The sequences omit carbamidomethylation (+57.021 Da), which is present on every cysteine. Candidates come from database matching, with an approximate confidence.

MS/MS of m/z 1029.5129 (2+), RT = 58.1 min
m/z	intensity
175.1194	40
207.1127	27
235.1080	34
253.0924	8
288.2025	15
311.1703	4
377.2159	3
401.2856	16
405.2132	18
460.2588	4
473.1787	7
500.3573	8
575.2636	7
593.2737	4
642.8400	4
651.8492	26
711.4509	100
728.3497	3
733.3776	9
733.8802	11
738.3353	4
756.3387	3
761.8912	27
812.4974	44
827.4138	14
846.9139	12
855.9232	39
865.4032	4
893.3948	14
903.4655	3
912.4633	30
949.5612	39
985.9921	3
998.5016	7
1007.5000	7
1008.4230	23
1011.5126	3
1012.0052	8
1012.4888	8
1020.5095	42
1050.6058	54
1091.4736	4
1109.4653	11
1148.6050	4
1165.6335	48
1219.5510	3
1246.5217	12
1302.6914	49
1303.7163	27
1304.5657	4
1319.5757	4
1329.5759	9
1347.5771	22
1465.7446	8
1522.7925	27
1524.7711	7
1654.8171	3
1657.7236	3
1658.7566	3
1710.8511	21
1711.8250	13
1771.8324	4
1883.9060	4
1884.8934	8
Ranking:
* SFIGMGYHDTHTPNVILR	99%
Molecular formula: C92H140N26O26S
Calculated mass: 2057.0153 Da
Cleavages seen: 16 of 17
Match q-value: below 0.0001
Measured neutral mass: 2057.011 Da
Stretches of unproven order: P13-N14
Peak labels: y1 (175.12); y2 (288.20); y3 (401.29); y4 (500.36); y6 (711.45); y7 (812.50); y8 (949.56); y9 (1050.61); y10 (1165.63); y11 (1302.69); y11++ (651.85); y12 (1465.74); y12++ (733.38); y13 (1522.79); y13++ (761.89); y14++ (827.41); y15 (1710.85); y15++ (855.92); y16++ (912.46); y17++ (985.99); b2 (235.11); b4 (405.21); b6 (593.27); b7 (756.34); b8 (893.39); b9 (1008.42); b10 (1109.47); b11 (1246.52); b12 (1347.58); b15 (1657.72); b17 (1883.91); y10-NH3 (1148.61); y11-H2O++ (642.84); y15-H2O++ (846.91); y16-H2O++ (903.47); b6-H2O (575.26); b7-H2O (738.34); b10-H2O (1091.47); b12-H2O (1329.58); a2 (207.11); a4 (377.22); a8 (865.40); a12 (1319.58); precursor-H2O++ (1020.51); int HD (253.09); int PNV (311.17); int GYHD (473.18); y12++ isotope (733.88); b17 isotope (1884.89)

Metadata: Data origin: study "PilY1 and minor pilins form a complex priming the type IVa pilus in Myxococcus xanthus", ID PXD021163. Biological source: Myxococcus xanthus DK 1622. Digest: trypsin. The data come from Q Exactive.